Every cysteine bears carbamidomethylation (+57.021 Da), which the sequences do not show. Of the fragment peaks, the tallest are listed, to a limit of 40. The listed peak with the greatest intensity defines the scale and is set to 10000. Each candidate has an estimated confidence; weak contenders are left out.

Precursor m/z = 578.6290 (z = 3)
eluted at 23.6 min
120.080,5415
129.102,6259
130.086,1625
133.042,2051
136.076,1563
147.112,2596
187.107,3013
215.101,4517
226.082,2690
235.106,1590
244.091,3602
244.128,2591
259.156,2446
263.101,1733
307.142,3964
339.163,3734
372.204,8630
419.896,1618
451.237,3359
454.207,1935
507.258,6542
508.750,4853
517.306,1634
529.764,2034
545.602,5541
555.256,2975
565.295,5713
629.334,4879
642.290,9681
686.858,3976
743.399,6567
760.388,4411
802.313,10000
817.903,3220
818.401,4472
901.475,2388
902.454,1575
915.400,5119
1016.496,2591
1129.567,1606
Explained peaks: immonium F 120.080, a2 187.107, b2 215.101, DF-CO internal 235.106, DK internal 244.128, y4++ 259.156, DF internal 263.101, y6++ 372.204, y8++ 451.237, y13+++ 507.258, y9++ 508.750, y4 517.306, y14+++ 545.602, y10++ 565.295, y11++ 629.334, y12++ 686.858, y6 743.399, y13++ 760.388, y14++ 817.903, y14++ 13C 818.401, y8 901.475, y9 1016.496, y10 1129.567
Call: VDFDKIDSAPEE[+14.0157]KAR
Certainty: 0.50
Close rivals: VDFDKIDSAPEEK[+14.0157]AR - 0.30

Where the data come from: The proteins had been digested by trypsin. Instrument used: Orbitrap Exploris 480. Fragmentation used: HCD.